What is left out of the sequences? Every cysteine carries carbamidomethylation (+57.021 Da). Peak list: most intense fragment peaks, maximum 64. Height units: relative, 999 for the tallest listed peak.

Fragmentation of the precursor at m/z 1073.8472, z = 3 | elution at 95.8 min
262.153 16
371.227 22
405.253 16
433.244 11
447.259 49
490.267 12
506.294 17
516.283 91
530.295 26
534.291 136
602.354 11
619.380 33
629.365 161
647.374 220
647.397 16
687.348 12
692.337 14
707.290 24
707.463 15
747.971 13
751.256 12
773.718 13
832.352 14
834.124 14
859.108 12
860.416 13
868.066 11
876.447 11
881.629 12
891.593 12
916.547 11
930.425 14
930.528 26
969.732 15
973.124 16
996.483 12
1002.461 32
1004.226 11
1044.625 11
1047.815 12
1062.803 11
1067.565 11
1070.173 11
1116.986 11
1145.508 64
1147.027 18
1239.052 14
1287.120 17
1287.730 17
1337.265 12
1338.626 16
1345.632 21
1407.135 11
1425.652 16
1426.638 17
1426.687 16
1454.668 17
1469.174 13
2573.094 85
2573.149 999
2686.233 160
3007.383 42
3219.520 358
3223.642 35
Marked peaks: y2 +SR (262.153); y6 (707.290); y19²⁺ (1116.986); y20²⁺ +G (1145.508); y23 +PSV (2573.149); y24 +I (2686.233); y27³⁺ +VGY (1002.461); b4 (371.227); b5 +Y (534.291); b6 +I (647.374); b9 +PSV (930.528); b5-H2O (516.283); b6-H2O (629.365); a5 (506.294); a6 (619.380); precursor (3219.520); int VGYI (433.244)
Match: ITVGYIPSVGMAYYAEFALVETHCPMGSR, 90%
Molecular formula: C145H219N35O42S3
Precursor error: -1.3 ppm
Share of listed intensity explained: 75%
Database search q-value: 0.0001
Order taken from the database: I1-T2, V3-G4, P7-V9, M11-H23, C24-G27, S28-R29

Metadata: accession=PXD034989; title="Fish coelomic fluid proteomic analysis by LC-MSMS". Digest: trypsin. Instrument | timsTOF Pro.